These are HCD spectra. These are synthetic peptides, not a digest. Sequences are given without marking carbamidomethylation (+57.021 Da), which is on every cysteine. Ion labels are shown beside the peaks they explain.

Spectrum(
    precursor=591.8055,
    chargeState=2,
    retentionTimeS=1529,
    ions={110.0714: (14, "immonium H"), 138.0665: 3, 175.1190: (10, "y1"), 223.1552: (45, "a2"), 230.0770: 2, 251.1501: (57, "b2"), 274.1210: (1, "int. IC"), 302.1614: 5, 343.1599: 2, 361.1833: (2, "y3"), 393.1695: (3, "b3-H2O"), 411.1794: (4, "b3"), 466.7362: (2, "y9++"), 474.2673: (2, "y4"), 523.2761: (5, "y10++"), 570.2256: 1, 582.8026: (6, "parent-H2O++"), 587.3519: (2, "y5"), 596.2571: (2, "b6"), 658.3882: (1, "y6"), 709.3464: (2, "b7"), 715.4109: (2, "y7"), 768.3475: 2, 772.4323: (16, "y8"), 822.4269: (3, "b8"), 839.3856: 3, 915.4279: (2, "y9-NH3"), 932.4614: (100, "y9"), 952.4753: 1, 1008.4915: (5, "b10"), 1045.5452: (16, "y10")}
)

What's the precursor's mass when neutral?
The calculation (m/z − 1.00728) × 2 returns 1181.596 Da.

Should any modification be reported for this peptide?
No, there is none to report.

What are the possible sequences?
1. HICGGALIADR - 0.99

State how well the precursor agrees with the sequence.
Calculated m/z: 591.8060; error: -0.9 ppm.

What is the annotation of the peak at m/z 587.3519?
The peak at m/z 587.3519 belongs to y5, i.e. the last 5 residues (LIADR), charge 1+.